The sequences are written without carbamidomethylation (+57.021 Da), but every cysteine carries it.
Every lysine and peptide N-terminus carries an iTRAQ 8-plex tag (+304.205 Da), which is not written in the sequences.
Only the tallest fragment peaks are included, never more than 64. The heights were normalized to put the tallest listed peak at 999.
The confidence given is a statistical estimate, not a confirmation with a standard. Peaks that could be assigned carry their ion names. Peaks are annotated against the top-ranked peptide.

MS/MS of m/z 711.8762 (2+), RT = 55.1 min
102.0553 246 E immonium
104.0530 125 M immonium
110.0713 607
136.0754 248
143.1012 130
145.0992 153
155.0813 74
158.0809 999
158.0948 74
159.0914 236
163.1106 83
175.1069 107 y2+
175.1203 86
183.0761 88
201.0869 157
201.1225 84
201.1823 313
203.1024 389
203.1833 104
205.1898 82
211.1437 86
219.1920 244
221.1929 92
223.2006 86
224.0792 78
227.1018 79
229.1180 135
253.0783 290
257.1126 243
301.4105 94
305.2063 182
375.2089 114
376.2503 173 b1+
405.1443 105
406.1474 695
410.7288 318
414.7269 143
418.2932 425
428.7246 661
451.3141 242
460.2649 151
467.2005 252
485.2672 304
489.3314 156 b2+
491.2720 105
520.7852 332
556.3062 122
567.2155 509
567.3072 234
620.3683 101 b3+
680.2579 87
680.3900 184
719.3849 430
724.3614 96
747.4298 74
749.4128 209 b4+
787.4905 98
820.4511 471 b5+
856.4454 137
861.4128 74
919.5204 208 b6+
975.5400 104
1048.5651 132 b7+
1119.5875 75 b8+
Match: AIMEAVEAEVG 90%
Molecular formula: C54[13C]7H103N14[15N]O21S; Bonds covered: 9 of 10; Protein: Succinate--CoA ligase [ADP/GDP-forming] subunit alpha, mitochondrial (C7M84_021485, A0A3R7PBU9); Protein positions: 104-114; Protein's organism: Penaeus vannamei; Neutral mass: 1421.738 Da; Peptide ends: one end was not made by the enzyme; Residues the ladder does not order: V10-G11

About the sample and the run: The sample was sourced from Penaeus vannamei. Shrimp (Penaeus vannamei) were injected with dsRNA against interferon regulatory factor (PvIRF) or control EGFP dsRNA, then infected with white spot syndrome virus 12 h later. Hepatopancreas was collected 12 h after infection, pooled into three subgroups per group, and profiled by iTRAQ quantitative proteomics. The sample: material: hepatopancreas; treatment: white spot syndrome virus infection; time: 12 h post infection. Proteolysis: trypsin. The mass spectrometer was Q Exactive HF.